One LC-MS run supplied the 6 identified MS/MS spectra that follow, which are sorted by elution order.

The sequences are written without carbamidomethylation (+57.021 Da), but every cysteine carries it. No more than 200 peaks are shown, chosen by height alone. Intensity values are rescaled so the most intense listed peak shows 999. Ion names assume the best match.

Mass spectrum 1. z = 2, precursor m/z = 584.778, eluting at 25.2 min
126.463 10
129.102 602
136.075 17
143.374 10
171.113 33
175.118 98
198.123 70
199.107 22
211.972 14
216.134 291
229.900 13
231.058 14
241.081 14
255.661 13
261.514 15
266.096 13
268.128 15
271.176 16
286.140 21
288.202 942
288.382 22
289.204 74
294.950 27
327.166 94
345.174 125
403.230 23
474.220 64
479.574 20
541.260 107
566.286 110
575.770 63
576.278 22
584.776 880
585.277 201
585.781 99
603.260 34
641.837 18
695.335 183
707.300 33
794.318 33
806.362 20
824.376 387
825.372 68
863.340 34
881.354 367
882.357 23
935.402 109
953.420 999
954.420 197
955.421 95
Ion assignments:
175.118: y1
288.202: y2
403.230: y3
566.286: y4
695.335: y5
824.376: y6
953.420: y7
541.260: y8++
216.134: b2
345.174: b3
474.220: b4
603.260: b5
881.354: b7
271.176: y2-NH3
806.362: y6-H2O
935.402: y7-H2O
198.123: b2-H2O
199.107: b2-NH3
327.166: b3-H2O
863.340: b7-H2O
575.770: parent-H2O++
584.776: parent++
136.075: imm Y
289.204: y2 isotope
585.277: parent++ isotope
585.781: parent++ 2nd isotope
825.372: y6 isotope
882.357: b7 isotope
954.420: y7 isotope
955.421: y7 2nd isotope
Interpretation: SKEEEYDIR (almost certain, 99%)
Modifications: none

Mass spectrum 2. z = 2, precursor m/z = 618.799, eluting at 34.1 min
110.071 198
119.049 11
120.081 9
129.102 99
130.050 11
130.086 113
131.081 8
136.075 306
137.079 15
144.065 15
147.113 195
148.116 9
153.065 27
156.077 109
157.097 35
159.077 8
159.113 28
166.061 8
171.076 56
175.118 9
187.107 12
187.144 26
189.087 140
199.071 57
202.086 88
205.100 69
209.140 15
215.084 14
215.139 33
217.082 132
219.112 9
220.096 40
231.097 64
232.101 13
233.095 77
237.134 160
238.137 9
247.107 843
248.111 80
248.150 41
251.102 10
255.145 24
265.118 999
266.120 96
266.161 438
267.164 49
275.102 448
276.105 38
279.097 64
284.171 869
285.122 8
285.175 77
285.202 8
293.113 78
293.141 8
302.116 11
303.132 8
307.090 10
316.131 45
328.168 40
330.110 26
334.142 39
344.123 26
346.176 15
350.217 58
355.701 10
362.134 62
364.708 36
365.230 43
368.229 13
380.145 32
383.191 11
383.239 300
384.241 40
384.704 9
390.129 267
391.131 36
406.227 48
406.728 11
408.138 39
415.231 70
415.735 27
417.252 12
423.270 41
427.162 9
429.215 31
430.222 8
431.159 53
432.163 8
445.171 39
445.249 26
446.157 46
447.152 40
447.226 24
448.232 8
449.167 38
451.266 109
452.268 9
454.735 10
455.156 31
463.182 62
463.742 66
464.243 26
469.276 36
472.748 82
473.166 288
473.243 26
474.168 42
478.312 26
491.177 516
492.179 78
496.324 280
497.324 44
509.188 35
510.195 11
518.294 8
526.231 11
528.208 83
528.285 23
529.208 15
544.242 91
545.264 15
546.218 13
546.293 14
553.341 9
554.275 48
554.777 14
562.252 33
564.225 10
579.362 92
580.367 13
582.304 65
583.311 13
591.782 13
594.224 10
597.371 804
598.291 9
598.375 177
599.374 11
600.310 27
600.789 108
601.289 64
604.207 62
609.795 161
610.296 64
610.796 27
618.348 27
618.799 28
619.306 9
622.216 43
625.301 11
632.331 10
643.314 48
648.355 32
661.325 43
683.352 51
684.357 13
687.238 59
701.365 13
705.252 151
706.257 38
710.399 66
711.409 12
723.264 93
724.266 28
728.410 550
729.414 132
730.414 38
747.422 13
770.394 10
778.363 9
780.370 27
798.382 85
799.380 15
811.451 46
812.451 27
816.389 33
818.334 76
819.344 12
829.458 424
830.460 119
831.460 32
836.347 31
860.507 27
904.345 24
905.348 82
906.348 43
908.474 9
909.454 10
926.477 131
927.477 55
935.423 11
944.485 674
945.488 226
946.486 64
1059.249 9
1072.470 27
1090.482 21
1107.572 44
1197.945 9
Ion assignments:
147.113: y1
284.171: y2
383.239: y3
496.324: y4
597.371: y5
728.410: y6
364.708: y6++
829.458: y7
415.231: y7++
944.485: y8
472.748: y8++
554.275: y9++
293.113: b2
408.138: b3
509.188: b4
1090.482: b9
129.102: y1-H2O
130.086: y1-NH3
266.161: y2-H2O
365.230: y3-H2O
478.312: y4-H2O
579.362: y5-H2O
710.399: y6-H2O
355.701: y6-H2O++
811.451: y7-H2O
406.227: y7-H2O++
926.477: y8-H2O
463.742: y8-H2O++
275.102: b2-H2O
390.129: b3-H2O
491.177: b4-H2O
622.216: b5-H2O
723.264: b6-H2O
836.347: b7-H2O
935.423: b8-H2O
1072.470: b9-H2O
265.118: a2
380.145: a3
609.795: parent-H2O++
618.799: parent++
187.144: int. TL-CO
189.087: int. DT-CO
199.071: int. DT-H2O
205.100: int. TM-CO
209.140: int. VH-CO
215.084: int. TM-H2O
215.139: int. TL
217.082: int. DT
233.095: int. TM
237.134: int. VH
251.102: int. YD-CO
279.097: int. YD
316.131: int. TMT-H2O
328.168: int. MTL-H2O
334.142: int. TMT
346.176: int. MTL
350.217: int. LVH
445.249: int. MTLV
447.226: int. TMTL
449.167: int. DTMT
451.266: int. TLVH
110.071: imm H
136.075: imm Y
137.079: imm Y isotope
148.116: y1 isotope
238.137: int. VH isotope
266.120: a2 isotope
267.164: y2-H2O isotope
276.105: b2-H2O isotope
285.175: y2 isotope
384.241: y3 isotope
391.131: b3-H2O isotope
406.728: y7-H2O++ isotope
415.735: y7++ isotope
448.232: int. TMTL isotope
452.268: int. TLVH isotope
464.243: y8-H2O++ isotope
492.179: b4-H2O isotope
497.324: y4 isotope
510.195: b4 isotope
554.777: y9++ isotope
580.367: y5-H2O isotope
598.375: y5 isotope
599.374: y5 2nd isotope
610.296: parent-H2O++ isotope
610.796: parent-H2O++ 2nd isotope
619.306: parent++ isotope
724.266: b6-H2O isotope
729.414: y6 isotope
730.414: y6 2nd isotope
812.451: y7-H2O isotope
830.460: y7 isotope
831.460: y7 2nd isotope
927.477: y8-H2O isotope
945.488: y8 isotope
946.486: y8 2nd isotope
Interpretation: EYDTMTLVHK (almost certain, 99%)
Modifications: none

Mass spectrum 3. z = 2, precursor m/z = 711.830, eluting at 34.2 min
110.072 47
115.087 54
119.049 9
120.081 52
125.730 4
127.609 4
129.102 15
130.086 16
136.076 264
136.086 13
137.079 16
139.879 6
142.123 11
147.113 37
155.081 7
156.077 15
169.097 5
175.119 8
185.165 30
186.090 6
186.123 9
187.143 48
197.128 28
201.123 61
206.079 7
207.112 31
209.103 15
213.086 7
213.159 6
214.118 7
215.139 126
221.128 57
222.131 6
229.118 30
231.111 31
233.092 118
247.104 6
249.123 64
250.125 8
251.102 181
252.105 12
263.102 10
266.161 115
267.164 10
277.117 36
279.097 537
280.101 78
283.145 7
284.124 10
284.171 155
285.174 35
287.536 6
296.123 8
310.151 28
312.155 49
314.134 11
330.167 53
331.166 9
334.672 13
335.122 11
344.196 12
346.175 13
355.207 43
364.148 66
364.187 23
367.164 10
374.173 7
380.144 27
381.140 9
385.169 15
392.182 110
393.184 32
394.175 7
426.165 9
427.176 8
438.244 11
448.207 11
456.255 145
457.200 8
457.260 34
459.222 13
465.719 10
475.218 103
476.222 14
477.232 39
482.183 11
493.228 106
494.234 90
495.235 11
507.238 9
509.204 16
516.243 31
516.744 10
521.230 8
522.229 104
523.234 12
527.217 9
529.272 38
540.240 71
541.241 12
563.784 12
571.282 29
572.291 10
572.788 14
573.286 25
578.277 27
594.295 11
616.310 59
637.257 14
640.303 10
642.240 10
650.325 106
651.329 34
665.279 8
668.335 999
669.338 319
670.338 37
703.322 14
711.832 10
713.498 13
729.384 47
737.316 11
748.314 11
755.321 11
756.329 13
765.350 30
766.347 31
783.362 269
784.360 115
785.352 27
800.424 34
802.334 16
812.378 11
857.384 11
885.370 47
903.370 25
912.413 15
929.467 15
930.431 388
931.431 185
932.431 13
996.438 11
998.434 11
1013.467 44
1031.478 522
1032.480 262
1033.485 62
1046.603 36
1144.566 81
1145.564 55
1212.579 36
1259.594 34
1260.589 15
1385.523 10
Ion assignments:
147.113: y1
284.171: y2
355.207: y3
456.255: y4
571.282: y5
668.335: y6
334.672: y6++
783.362: y7
930.431: y8
465.719: y8++
1031.478: y9
516.243: y9++
1144.566: y10
572.788: y10++
1259.594: y11
279.097: b2
392.182: b3
493.228: b4
640.303: b5
755.321: b6
129.102: y1-H2O
130.086: y1-NH3
266.161: y2-H2O
438.244: y4-H2O
650.325: y6-H2O
765.350: y7-H2O
912.413: y8-H2O
457.200: y8-NH3++
1013.467: y9-H2O
507.238: y9-H2O++
563.784: y10-H2O++
374.173: b3-H2O
475.218: b4-H2O
737.316: b6-H2O
251.102: a2
364.187: a3
703.322: parent-NH3++
711.832: parent++
187.143: int. IT-CO
197.128: int. IT-H2O
201.123: int. DI-CO
209.103: int. AH
213.086: int. DP
215.139: int. IT
221.128: int. TF-CO
229.118: int. DI
231.111: int. TF-H2O
249.123: int. TF
263.102: int. FD
296.123: int. PDT-H2O
310.151: int. TAH
312.155: int. DIT-H2O
314.134: int. PDT
330.167: int. DIT
364.148: int. TFD
385.169: int. PDTA
477.232: int. DITF
522.229: int. PDTAH
110.072: imm H
120.081: imm F
136.076: imm Y
137.079: imm Y isotope
222.131: int. TF-CO isotope
250.125: int. TF isotope
252.105: a2 isotope
267.164: y2-H2O isotope
280.101: b2 isotope
285.174: y2 isotope
393.184: b3 isotope
457.260: y4 isotope
476.222: b4-H2O isotope
516.744: y9++ isotope
523.234: int. PDTAH isotope
651.329: y6-H2O isotope
669.338: y6 isotope
670.338: y6 2nd isotope
784.360: y7 isotope
931.431: y8 isotope
932.431: y8 2nd isotope
1032.480: y9 isotope
1033.485: y9 2nd isotope
1145.564: y10 isotope
1260.589: y11 isotope
Interpretation: YDITFDPDTAHK (almost certain, 99%)
Modifications: none

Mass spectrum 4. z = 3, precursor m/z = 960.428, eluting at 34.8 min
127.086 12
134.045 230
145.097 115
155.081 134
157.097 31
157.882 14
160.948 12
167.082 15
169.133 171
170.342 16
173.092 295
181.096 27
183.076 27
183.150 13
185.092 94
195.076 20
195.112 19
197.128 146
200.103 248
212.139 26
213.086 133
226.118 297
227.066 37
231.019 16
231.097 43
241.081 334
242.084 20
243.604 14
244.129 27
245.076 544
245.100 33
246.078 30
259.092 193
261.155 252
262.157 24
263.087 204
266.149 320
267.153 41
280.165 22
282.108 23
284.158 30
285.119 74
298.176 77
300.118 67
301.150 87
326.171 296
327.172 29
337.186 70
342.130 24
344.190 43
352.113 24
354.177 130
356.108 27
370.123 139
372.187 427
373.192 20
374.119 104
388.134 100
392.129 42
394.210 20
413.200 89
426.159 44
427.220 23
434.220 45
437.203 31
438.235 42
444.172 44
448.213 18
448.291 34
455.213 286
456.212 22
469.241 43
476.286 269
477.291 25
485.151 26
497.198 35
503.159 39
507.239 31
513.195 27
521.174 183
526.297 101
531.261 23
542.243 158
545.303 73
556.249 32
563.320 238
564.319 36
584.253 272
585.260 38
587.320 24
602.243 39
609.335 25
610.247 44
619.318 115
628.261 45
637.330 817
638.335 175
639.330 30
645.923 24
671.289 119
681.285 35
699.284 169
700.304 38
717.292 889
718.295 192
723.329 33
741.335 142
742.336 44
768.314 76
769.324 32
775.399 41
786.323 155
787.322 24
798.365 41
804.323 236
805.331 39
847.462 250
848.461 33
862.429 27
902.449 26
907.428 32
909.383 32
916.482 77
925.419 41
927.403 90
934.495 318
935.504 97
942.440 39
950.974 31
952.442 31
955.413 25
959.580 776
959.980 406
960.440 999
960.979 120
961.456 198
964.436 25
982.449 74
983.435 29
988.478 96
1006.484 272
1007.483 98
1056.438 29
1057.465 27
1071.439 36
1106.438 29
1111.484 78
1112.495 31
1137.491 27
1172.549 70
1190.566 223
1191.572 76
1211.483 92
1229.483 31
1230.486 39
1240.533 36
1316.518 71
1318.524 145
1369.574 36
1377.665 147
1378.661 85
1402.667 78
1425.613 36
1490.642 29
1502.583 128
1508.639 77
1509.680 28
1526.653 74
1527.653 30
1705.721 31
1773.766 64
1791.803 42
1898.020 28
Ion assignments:
134.045: y1
263.087: y2
392.129: y3
521.174: y4
717.292: y6
804.323: y7
1106.438: y11
1318.524: y13
173.092: b2
244.129: b3
372.187: b4
469.241: b5
637.330: b7
847.462: b9
934.495: b10
1377.665: b15
245.076: y2-H2O
374.119: y3-H2O
503.159: y4-H2O
699.284: y6-H2O
155.081: b2-H2O
226.118: b3-H2O
354.177: b4-H2O
619.318: b7-H2O
916.482: b10-H2O
145.097: a2
344.190: a4
609.335: a7
157.097: int. SP-CO
167.082: int. SP-H2O
169.133: int. PV-CO
185.092: int. SP
195.112: int. PP
197.128: int. PV
200.103: int. AQ
213.086: int. PD
231.097: int. EE-CO
241.081: int. EE-H2O
259.092: int. EE
266.149: int. PPA
280.165: int. PLS-H2O
282.108: int. SPD-H2O
284.158: int. SPV
298.176: int. PLS
300.118: int. SPD
301.150: int. TAQ
326.171: int. PVE
370.123: int. EEE-H2O
388.134: int. EEE
394.210: int. AQPP
413.200: int. LSPD
444.172: int. PDSGS
455.213: int. PVEE
476.286: int. PPAPL
563.320: int. PPAPLS
584.253: int. PVEEE
242.084: int. EE-H2O isotope
246.078: y2-H2O isotope
267.153: int. PPA isotope
327.172: int. PVE isotope
373.192: b4 isotope
456.212: int. PVEE isotope
477.291: int. PPAPL isotope
564.319: int. PPAPLS isotope
585.260: int. PVEEE isotope
638.335: b7 isotope
718.295: y6 isotope
805.331: y7 isotope
848.461: b9 isotope
935.504: b10 isotope
1378.661: b15 isotope
Interpretation: ATAQPPAPLSPDSGSPSPDSGSASPVEEED (highly likely, 90%)
Modifications: none

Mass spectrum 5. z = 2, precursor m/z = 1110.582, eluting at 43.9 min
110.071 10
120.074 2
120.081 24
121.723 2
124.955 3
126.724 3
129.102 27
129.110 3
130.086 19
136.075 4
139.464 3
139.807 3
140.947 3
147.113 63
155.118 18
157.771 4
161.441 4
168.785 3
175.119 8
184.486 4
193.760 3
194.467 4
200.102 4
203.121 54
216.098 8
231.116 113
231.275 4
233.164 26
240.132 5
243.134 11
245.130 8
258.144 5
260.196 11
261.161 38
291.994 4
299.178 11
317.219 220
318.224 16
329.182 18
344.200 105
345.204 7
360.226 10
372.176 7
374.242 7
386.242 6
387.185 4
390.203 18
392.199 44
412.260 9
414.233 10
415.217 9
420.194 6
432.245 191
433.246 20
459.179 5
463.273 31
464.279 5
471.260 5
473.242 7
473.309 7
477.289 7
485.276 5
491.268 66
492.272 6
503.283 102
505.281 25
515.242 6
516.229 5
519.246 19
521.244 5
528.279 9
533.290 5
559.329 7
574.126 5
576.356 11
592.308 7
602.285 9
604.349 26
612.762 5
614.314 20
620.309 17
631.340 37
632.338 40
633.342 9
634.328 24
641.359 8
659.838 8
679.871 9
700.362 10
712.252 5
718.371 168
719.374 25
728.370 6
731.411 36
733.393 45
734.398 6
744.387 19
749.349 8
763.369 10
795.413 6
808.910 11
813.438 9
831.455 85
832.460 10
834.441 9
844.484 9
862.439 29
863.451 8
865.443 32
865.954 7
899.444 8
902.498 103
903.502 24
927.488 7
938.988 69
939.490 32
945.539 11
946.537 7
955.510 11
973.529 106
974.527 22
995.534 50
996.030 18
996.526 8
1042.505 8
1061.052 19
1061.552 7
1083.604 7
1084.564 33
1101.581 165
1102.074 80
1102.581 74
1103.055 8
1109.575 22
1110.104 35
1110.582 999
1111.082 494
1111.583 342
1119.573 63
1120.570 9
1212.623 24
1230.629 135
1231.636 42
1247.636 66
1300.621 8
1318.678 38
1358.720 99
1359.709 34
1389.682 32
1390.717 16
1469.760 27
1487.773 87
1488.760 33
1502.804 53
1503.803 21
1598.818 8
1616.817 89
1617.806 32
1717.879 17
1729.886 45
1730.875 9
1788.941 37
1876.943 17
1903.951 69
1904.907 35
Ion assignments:
147.113: y1
260.196: y2
317.219: y3
432.245: y4
503.283: y5
631.340: y6
718.371: y7
831.455: y8
902.498: y9
973.529: y10
1101.581: y11
1230.629: y12
1358.720: y13
679.871: y13++
1487.773: y14
744.387: y14++
1616.817: y15
808.910: y15++
1729.886: y16
865.443: y16++
1876.943: y17
938.988: y17++
995.534: y18++
1061.052: y19++
231.116: b2
344.200: b3
491.268: b4
604.349: b5
733.393: b6
862.439: b7
1119.573: b9
1247.636: b10
1318.678: b11
659.838: b11++
1389.682: b12
1502.804: b13
795.413: b14++
1717.879: b15
1788.941: b16
1903.951: b17
129.102: y1-H2O
130.086: y1-NH3
414.233: y4-H2O
415.217: y4-NH3
614.314: y6-NH3
700.362: y7-H2O
813.438: y8-H2O
955.510: y10-H2O
1084.564: y11-NH3
1212.623: y12-H2O
1469.760: y14-H2O
1598.818: y15-H2O
203.121: a2
463.273: a4
576.356: a5
834.441: a7
1110.582: parent++
200.102: int. QA
216.098: int. SQ
233.164: int. LF-CO
240.132: int. EK-H2O
243.134: int. LE
245.130: int. ML
258.144: int. EK
261.161: int. LF
329.182: int. LSQ
372.176: int. LEE
374.242: int. LFL
387.185: int. EEK
390.203: int. FLE
392.199: int. MLF
505.281: int. MLFL
515.242: int. EKEQ
516.229: int. EEKE
519.246: int. FLEE
120.081: imm F
318.224: y3 isotope
345.204: b3 isotope
433.246: y4 isotope
464.279: a4 isotope
492.272: b4 isotope
719.374: y7 isotope
734.398: b6 isotope
832.460: y8 isotope
903.502: y9 isotope
939.490: y17++ isotope
974.527: y10 isotope
996.030: y18++ isotope
996.526: y18++ 2nd isotope
1061.552: y19++ isotope
1102.581: y11 isotope
1111.082: parent++ isotope
1111.583: parent++ 2nd isotope
1120.570: b9 isotope
1231.636: y12 isotope
1503.803: b13 isotope
1730.875: y16 isotope
Interpretation: VMLFLEEKEQAALSQAN(deam)GIK (almost certain, 99%)
Modifications: deamidation on N17

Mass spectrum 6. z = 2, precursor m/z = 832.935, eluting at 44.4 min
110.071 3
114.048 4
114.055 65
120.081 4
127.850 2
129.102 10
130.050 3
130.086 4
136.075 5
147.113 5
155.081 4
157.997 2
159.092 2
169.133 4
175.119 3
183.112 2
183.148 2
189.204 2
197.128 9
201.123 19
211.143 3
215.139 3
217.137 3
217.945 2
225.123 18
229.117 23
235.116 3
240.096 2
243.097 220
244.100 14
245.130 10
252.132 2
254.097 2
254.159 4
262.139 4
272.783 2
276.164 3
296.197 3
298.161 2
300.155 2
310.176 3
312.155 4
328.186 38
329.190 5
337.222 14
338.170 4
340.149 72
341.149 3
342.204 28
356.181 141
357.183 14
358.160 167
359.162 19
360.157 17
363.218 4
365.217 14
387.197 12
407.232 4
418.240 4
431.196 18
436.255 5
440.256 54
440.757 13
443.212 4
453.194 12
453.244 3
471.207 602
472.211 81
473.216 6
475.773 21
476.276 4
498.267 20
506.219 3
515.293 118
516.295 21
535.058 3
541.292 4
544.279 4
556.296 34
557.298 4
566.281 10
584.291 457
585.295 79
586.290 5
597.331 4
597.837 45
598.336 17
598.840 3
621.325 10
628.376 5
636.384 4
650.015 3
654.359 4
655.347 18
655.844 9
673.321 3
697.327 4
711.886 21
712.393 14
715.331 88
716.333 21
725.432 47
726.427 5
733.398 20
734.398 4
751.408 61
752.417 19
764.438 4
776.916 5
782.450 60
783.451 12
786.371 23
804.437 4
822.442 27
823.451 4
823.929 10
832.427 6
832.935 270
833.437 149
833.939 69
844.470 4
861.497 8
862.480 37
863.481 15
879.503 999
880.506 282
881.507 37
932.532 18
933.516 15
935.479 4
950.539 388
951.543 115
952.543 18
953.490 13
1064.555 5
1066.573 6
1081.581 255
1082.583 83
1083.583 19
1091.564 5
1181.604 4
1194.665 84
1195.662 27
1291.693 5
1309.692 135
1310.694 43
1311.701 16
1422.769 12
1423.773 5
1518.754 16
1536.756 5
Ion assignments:
262.139: y3
418.240: y4
515.293: y5
628.376: y6
725.432: y7
782.450: y8
879.503: y9
440.256: y9++
950.539: y10
475.773: y10++
1081.581: y11
541.292: y11++
1194.665: y12
597.837: y12++
1309.692: y13
655.347: y13++
1422.769: y14
711.886: y14++
114.055: b1
243.097: b2
356.181: b3
471.207: b4
584.291: b5
715.331: b6
786.371: b7
498.267: y5-NH3
764.438: y8-H2O
861.497: y9-H2O
862.480: y9-NH3
932.532: y10-H2O
933.516: y10-NH3
1064.555: y11-NH3
338.170: b3-H2O
453.194: b4-H2O
566.281: b5-H2O
697.327: b6-H2O
328.186: a3
443.212: a4
556.296: a5
823.929: parent-H2O++
832.935: parent++
155.081: int. PG
183.148: int. PL-CO
201.123: int. LD-CO
211.143: int. PL
217.137: int. LM-CO
229.117: int. LD
245.130: int. LM
252.132: int. PGP
254.159: int. PR
329.190: int. RAT
340.149: int. ELD-H2O
342.204: int. LDL
358.160: int. ELD
360.157: int. DLM
365.217: int. PGPL
431.196: int. DLMA
636.384: int. PLPRAT
244.100: b2 isotope
341.149: int. ELD-H2O isotope
357.183: b3 isotope
359.162: int. ELD isotope
440.757: y9++ isotope
472.211: b4 isotope
473.216: b4 2nd isotope
476.276: y10++ isotope
516.295: y5 isotope
557.298: a5 isotope
585.295: b5 isotope
598.336: y12++ isotope
598.840: y12++ 2nd isotope
655.844: y13++ isotope
712.393: y14++ isotope
716.333: b6 isotope
783.451: y8 isotope
833.437: parent++ isotope
833.939: parent++ 2nd isotope
863.481: y9-NH3 isotope
880.506: y9 isotope
881.507: y9 2nd isotope
951.543: y10 isotope
952.543: y10 2nd isotope
1082.583: y11 isotope
1083.583: y11 2nd isotope
1195.662: y12 isotope
1310.694: y13 isotope
1311.701: y13 2nd isotope
1423.773: y14 isotope
Interpretation: (ac)-AELDLMAPGPLPRATA (almost certain, 99%)
Modifications: acetylation on the N-terminus

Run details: Derived from Homo sapiens. Fragmentation method: HCD.